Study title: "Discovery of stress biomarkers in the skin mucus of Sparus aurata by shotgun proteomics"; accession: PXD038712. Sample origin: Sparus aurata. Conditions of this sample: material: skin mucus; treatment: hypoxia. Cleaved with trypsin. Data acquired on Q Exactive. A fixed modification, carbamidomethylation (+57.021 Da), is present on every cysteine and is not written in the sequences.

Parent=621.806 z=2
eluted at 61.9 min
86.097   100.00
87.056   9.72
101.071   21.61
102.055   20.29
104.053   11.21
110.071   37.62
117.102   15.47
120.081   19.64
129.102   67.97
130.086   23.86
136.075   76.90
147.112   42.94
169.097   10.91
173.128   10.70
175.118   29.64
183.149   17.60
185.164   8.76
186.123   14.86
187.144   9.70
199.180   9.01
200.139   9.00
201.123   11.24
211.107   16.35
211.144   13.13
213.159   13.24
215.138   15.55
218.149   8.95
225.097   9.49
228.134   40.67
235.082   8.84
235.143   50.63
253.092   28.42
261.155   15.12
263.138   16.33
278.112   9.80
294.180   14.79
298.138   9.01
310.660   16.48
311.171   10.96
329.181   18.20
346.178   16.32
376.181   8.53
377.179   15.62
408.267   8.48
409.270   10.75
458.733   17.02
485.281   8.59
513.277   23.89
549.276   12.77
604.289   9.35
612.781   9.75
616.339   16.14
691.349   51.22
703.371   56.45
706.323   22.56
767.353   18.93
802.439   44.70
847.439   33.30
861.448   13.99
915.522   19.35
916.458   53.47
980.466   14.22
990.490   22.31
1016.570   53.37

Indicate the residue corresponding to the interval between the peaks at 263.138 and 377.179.
The peaks are 114.041 apart, matching asparagine (N) with residue mass 114.043.

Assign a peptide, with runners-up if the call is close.
VYNVYDIDNK
Posterior probability: 0.99

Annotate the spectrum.
86.097 = immonium L/I, 87.056 = immonium N, 129.102 = y1-H2O, 130.086 = y1-NH3, 136.075 = immonium Y, 147.112 = y1, 235.143 = a2, 261.155 = y2, 263.138 = b2, 376.181 = y3, 377.179 = b3, 604.289 = y5, 767.353 = y6, 980.466 = y8
Apparently also in the isolation window: HVSPAGAAVGVPLTEEEAK, charge 3, m/z 621.33; its peaks: 218.149 = y2, 549.276 = b6, 691.349 = b8, 706.323 = y6, 847.439 = b10, 916.458 = y8